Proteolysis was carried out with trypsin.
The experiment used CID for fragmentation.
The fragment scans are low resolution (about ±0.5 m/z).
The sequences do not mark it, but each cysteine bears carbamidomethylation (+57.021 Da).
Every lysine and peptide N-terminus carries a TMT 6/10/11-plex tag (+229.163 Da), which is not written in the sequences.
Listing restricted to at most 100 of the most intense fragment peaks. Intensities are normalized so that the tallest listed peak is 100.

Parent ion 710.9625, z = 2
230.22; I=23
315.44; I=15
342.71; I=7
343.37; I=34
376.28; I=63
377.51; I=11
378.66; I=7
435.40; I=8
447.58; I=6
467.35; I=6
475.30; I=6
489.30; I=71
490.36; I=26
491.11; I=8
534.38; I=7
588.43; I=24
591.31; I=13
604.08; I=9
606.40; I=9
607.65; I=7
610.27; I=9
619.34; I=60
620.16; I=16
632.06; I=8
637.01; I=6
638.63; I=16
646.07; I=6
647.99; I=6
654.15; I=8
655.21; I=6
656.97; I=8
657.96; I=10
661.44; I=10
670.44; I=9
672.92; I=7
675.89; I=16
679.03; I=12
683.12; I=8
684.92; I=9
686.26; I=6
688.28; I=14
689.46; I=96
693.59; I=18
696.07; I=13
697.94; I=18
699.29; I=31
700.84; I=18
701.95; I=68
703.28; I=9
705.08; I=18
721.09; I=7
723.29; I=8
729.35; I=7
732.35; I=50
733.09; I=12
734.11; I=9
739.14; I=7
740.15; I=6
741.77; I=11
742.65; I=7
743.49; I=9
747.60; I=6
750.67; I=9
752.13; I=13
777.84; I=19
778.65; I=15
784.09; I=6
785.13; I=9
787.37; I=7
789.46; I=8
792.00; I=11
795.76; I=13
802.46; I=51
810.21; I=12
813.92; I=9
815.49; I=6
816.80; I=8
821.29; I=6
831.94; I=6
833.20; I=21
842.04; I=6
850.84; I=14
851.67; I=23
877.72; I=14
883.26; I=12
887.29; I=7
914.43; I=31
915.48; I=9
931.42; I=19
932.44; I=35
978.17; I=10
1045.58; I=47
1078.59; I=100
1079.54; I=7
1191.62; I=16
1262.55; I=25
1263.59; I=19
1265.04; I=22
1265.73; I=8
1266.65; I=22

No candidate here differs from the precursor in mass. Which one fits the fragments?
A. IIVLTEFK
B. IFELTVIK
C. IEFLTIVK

Option B. Looking at matched b and y ions, we get 5 for A, 13 for B and 11 for C.

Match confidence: firm
Fragment annotation:
1078.59	y7
689.46	y4
489.30	y2
701.95	precursor-H2O^2
376.28	y1
619.34	b3
802.46	y5
732.35	b4
1045.58	b7
932.44	b6
343.37	b1
914.43	b6-H2O or y6-NH3
588.43	y3
931.42	y6
620.16	b3 M+1
591.31	a3
1079.54	y7 M+1
815.49	b5-H2O